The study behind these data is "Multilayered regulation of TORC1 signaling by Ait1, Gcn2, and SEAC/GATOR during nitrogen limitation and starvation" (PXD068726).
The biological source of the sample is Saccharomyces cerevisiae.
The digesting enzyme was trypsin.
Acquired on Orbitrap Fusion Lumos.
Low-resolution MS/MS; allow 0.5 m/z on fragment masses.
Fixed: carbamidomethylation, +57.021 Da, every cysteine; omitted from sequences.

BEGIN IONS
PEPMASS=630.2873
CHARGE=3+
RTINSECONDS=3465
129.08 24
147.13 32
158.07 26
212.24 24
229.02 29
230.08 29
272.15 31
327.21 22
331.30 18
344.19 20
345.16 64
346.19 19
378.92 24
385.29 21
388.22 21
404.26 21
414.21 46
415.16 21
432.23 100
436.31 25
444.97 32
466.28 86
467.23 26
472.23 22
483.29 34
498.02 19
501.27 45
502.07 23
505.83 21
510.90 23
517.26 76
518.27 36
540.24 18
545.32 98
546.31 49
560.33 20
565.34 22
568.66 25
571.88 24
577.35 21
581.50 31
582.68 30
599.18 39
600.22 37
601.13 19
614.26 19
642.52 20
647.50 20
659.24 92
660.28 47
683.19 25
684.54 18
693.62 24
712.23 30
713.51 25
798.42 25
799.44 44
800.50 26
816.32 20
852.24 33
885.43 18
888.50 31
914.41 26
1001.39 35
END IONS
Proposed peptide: RSSTINNDSDSLSS(+79.97)PTK
ID confidence: 0.90
Molecular formula: C71H122N23O35P
Monoisotopic mass: 1887.8211 Da
Mass error: +10.0 ppm
Share of listed intensity explained: 43%
Taxon: Saccharomyces cerevisiae
Neutral mass: 1887.840 Da
Stretches of unproven order: R1-S3, N7-D8, S13-S14, P15-T16
Peak labels:
  129.08 a1 or y1-H2O
  147.13 y1
  327.21 y3-H2O
  331.30 b3
  345.16 y3
  404.26 a4
  414.21 y4-H3PO4 or b4-H2O
  432.23 b4
  444.97 b8(2+)
  501.27 y9(2+) or y5-H3PO4
  545.32 b5
  599.18 y5
  614.26 y6-H3PO4
  659.24 b6
  660.28 b6 iso1
  712.23 y6
  799.44 y7
  800.50 y7 iso1
  888.50 b8
  914.41 y8
  1001.39 y9